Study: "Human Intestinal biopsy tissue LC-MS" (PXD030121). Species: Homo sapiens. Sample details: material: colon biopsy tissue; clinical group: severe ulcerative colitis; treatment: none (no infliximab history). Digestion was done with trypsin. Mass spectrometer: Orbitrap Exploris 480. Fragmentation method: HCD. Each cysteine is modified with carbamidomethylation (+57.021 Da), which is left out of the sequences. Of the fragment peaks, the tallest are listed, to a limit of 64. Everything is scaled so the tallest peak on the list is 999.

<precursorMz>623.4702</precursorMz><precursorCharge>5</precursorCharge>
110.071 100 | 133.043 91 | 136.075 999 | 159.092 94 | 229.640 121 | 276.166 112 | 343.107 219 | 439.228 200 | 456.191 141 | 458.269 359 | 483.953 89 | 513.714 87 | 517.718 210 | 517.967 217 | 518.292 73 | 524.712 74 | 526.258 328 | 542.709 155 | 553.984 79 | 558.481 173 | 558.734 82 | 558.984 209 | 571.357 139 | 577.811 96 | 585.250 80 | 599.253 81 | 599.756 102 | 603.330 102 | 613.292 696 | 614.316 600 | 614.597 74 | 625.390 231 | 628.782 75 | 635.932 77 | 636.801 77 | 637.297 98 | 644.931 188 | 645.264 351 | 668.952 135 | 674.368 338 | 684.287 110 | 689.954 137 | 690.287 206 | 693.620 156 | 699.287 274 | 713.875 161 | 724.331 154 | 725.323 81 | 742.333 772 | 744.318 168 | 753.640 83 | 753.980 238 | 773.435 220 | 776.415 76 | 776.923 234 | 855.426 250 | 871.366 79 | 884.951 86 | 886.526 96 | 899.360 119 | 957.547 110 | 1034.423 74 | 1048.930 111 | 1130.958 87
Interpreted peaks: 276.166 y2+ +TR, 439.228 y3+ +Y, 526.258 y4+ +S, 613.292 y5+ +S, 742.333 y6+ +E, 855.426 y7+ +I, 542.709 b9++, 599.253 b10++ +I, 644.931 b16+++, 699.287 b17+++ +Y, 753.640 b18+++ +Y, 133.043 a1+, 110.071 immonium H, 136.075 immonium Y, 159.092 immonium W, 599.756 b10++ iso1, 645.264 b16+++ iso1
Hits:
- CPESDHTAWIPFHGHCYYIESSYTR 90%
Modifications: only the fixed ones | Elemental formula: C139H189N37O42S2 | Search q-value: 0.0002 | From protein: Macrophage mannose receptor 1 (MRC1, P22897) | Residues: 1230-1254 | Taxon: Homo sapiens | Order taken from the database: C1-W9, P11-C16, T24-R25
Further peaks fit a co-eluting peptide: QCALVALEDVK, charge 2, m/z 623.33; its peaks: 603.330 y5+, 674.368 y6+, 773.435 y7+, 886.526 y8+